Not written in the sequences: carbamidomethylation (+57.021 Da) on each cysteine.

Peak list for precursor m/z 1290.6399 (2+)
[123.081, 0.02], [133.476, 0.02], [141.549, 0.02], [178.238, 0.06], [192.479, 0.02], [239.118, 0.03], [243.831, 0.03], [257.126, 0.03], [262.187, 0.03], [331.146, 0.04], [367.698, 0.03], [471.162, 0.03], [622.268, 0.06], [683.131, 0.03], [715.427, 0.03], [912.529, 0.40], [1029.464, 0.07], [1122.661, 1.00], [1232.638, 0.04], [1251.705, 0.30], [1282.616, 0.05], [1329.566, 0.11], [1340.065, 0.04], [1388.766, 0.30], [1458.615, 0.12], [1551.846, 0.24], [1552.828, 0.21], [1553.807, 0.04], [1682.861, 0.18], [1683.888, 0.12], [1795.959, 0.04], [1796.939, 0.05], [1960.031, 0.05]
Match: MAQQYYLMYHEPIPTAQLVQR
Chance of being right: 0.90
Molecular formula: C117H178N30O32S2; Theoretical neutral mass: 2579.2665 Da; Mass error: -0.5 ppm; Measured neutral mass: 2579.265 Da; Order not fixed by the main ion series: M1-Q3, Q4-Y5, P12-I13, P14-R21
Fragment ions: 257.126 is int(QQ) | 331.146 is b3 | 622.268 is b5 | 912.529 is y8 | 1029.464 is b8 | 1122.661 is y10 | 1251.705 is y11 | 1329.566 is b10 | 1388.766 is y12 | 1458.615 is b11 | 1551.846 is y13 | 1682.861 is y14 | 1795.959 is y15

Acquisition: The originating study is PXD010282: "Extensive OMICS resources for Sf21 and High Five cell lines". The study's record names Spodoptera frugiperda and Trichoplusia ni. The sample: strain: High Five; material: cells; extract: tryptic peptides, high pH reversed-phase prefractionated; method: MaxQuant Andromeda peak list, HCD FTMS. Cleaved with trypsin. Fragment m/z values are singly charged equivalents where a charge could be assigned, and as recorded otherwise.